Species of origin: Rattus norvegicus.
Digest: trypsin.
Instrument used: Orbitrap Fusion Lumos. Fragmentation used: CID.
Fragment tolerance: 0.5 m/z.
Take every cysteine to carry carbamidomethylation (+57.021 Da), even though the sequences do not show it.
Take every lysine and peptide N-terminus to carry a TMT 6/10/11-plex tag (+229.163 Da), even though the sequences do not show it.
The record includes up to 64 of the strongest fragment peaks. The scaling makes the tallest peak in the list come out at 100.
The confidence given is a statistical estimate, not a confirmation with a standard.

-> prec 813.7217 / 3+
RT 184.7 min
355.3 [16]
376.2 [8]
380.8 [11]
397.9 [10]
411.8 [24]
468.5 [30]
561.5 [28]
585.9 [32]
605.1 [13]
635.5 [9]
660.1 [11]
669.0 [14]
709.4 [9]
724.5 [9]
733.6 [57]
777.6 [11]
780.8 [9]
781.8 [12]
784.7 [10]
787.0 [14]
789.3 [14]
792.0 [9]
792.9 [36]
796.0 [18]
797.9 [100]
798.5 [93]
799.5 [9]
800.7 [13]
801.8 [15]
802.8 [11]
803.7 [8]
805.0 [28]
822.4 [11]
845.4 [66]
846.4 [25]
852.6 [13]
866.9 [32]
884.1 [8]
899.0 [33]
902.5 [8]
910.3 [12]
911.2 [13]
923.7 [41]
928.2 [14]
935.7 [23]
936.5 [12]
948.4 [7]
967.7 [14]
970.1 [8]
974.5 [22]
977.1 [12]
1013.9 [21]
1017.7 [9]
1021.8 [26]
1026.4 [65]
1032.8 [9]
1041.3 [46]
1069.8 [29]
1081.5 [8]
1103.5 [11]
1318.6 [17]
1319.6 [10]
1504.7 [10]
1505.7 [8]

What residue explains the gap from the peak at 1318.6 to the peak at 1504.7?
The interval measures 186.1 and matches tryptophan (W), residue mass 186.1.

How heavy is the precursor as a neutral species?
The m/z less the proton mass (1.00728), all multiplied by 3, is 2438.143 Da.

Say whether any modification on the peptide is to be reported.
Yes: oxidation on M15.

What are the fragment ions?
355.3: b4(2+)
411.8: b5(2+)
468.5: b6(2+)
561.5: b7(2+)
605.1: b8(2+)
669.0: b9(2+)
709.4: b4
724.5: b10-H2O(2+)
733.6: b10(2+)
797.9: b11(2+)
822.4: b5
845.4: y7
846.4: y7 M+1
935.7: b6
936.5: b6 M+1
967.7: b14(2+)
974.5: y8
1041.3: b15(2+)
1069.8: b16(2+)
1103.5: y9
1318.6: y11
1319.6: y11 M+1
1504.7: y12
1505.7: y12 M+1

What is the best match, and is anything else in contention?
1. HVQDIIWSQEEPQNM(ox)GPW, 99%

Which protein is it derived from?
2-oxoadipate dehydrogenase complex component E1 (Dhtkd1, Q4KLP0), residues 855 to 872.

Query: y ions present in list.
y7, y8, y9, y11 and y12.

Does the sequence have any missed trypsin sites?
The peptide contains none.

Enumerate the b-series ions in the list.
b4, b5, b6, b7, b8, b9, b10, b11, b14, b15 and b16.